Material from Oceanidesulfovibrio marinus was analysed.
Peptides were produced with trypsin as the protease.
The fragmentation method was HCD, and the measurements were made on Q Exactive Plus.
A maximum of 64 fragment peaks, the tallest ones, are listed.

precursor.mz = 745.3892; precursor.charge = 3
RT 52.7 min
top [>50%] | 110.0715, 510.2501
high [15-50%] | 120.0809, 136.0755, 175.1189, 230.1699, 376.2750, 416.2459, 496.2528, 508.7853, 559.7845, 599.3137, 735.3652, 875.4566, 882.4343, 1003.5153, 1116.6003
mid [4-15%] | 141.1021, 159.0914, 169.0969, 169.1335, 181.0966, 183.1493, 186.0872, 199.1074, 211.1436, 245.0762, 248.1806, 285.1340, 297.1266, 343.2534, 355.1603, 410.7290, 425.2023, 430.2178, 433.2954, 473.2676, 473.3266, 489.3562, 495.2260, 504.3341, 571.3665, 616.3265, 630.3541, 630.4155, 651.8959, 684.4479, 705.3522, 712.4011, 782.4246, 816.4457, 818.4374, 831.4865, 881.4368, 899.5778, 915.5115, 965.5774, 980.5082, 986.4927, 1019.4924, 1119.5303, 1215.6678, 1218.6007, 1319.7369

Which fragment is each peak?
175.1189 = y1; 705.3522 = y6; 818.4374 = y7; 875.4566 = y8; 1003.5153 = y9; 1116.6003 = y10; 1215.6678 = y11; 416.2459 = b1; 735.3652 = b4; 882.4343 = b5; 1019.4924 = b6; 510.2501 = b6++; 559.7845 = b7++; 616.3265 = b8++; 986.4927 = y9-NH3; 186.0872 = int QG; 285.1340 = int FH; 110.0715 = immonium H; 120.0809 = immonium F; 159.0914 = immonium W; 230.1699 = cleaved tag

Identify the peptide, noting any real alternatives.
- (+229.16)-WFGDFHVLQGISQSVER (confidence 0.99)

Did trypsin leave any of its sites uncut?
Zero.